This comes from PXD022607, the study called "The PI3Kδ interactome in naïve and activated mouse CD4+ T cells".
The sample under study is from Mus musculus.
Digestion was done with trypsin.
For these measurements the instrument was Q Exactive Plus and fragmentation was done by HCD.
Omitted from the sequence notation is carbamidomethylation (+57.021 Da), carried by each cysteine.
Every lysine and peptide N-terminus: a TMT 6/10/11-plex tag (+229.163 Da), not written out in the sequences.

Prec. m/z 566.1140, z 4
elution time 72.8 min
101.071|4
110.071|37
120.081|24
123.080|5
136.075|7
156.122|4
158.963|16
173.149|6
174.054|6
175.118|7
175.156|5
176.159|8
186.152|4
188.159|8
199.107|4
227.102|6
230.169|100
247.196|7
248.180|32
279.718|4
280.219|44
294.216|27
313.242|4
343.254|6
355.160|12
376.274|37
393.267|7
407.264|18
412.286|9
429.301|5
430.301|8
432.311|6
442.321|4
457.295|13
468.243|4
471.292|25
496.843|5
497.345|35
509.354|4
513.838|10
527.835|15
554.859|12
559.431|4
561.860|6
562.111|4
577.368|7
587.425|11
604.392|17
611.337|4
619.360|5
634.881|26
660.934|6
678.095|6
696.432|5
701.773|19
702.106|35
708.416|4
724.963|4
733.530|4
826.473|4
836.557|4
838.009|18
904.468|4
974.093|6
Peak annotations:
m/z 230.169: whole tag
m/z 376.274: y1
m/z 497.345: y4²⁺
m/z 294.216: b1²⁺
m/z 634.881: b7²⁺
m/z 471.292: b4²⁺
m/z 120.081: immonium F
m/z 838.009: y10²⁺
m/z 407.264: b3²⁺
m/z 604.392: y6²⁺
m/z 527.835: b5²⁺
m/z 355.160: int PEQ
m/z 554.859: y5²⁺
m/z 587.425: b1
m/z 577.368: b6²⁺
m/z 561.860: precursor-NH3⁴⁺
m/z 660.934: y7²⁺
m/z 559.431: a1
m/z 562.111: precursor-NH3⁴⁺ M+1
m/z 724.963: y8²⁺
m/z 708.416: b8²⁺
m/z 733.530: y2
m/z 468.243: int PEQI
m/z 101.071: immonium Q
Best candidate: KPEQIVDFLKK
Certainty: firm
Other candidates: none found
PTMs: only the fixed ones | Elemental formula: C95[13C]16H185N19[15N]4O25 | Intensity explained: 53% | Bond coverage: 9 of 10 | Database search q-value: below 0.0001 | Order not fixed by the main ion series: P2-E3